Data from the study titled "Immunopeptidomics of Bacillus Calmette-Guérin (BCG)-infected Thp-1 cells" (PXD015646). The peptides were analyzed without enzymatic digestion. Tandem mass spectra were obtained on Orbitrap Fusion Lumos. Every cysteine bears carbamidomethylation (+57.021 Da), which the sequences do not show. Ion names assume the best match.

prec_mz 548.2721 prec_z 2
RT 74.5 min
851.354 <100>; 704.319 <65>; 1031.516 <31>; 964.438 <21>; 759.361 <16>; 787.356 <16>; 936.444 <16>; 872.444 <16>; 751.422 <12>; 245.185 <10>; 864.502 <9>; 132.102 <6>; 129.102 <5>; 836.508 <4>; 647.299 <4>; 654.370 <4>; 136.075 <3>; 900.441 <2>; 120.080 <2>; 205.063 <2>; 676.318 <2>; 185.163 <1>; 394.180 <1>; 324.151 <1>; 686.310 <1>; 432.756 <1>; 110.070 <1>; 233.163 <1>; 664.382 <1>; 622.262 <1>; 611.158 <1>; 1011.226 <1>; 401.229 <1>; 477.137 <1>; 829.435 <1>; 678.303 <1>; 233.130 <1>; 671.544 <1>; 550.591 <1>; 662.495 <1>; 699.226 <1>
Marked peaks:
y1 +L 132.102
y2 +L 245.185
b3 +RLM 401.229
b5 +DM 647.299
b5^2+ 324.151
b6 +G 704.319
b7 +M[Oxidation] 851.354
b8 +L 964.438
b6-18 686.310
b7-64 787.356
b8-64 900.441
a8 936.444
int(GM[Oxidation]) 205.063
Possible peptides:
1. RLMDMGM[Oxidation]LL | secure, 99%
PTMs: oxidation on M7
Chemical formula: C45H82N12O13S3
Calculated mass: 1094.5286 Da
Protein: Arf-GAP with Rho-GAP domain, ANK repeat and PH domain-containing protein 1 (ARAP1, Q96P48)
Observed mass: 1094.530 Da
Order not shown by the fragments: R1-M3, D4-M5